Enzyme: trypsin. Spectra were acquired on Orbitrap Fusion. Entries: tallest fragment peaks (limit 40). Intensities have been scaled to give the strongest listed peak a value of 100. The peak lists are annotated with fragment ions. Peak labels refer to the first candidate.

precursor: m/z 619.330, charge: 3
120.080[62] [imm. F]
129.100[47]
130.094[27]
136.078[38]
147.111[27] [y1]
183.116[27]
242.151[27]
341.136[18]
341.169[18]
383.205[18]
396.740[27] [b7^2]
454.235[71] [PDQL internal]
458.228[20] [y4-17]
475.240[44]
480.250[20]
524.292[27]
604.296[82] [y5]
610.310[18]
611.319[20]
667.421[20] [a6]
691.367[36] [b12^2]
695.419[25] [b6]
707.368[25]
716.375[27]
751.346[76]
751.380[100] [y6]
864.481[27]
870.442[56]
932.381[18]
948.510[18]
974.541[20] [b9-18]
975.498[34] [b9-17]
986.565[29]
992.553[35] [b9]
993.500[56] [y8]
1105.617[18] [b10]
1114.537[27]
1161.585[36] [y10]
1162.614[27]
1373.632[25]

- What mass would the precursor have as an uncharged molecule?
  That works out to 1854.968 Da: (m/z − 1.00728) × 3.

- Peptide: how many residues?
  16 residues long.

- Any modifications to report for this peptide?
  The answer is no.

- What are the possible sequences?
  * IKPDQLPAELFEEQAK - very high, 99%